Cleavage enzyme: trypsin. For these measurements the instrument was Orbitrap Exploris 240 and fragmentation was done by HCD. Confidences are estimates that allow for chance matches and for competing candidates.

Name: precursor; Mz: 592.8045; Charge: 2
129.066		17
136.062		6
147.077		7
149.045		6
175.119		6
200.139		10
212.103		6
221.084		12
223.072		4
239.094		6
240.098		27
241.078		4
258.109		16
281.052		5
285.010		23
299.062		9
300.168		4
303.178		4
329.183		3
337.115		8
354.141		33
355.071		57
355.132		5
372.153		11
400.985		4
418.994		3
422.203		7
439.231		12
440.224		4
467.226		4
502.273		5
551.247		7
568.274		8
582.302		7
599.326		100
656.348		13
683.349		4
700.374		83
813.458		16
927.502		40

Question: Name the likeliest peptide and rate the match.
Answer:
* EQNITPAQQR: 0.99

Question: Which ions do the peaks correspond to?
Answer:
y1: 175.119
b2-H2O: 240.098
b2: 258.109
y5²⁺: 300.168
y2: 303.178
internal NIT: 329.183
b3-H2O: 354.141
b3: 372.153
b4-H2O: 467.226
y4: 502.273
b5-H2O: 568.274
y5-NH3: 582.302
y5: 599.326
y6: 700.374
y7: 813.458
y8: 927.502

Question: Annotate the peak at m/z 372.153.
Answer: m/z 372.153 is b3: the first 3 residues (EQN), charge 1+.

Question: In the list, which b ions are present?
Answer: b2 and b3.

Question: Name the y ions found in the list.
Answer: y1, y2, y4, y5, y6, y7 and y8.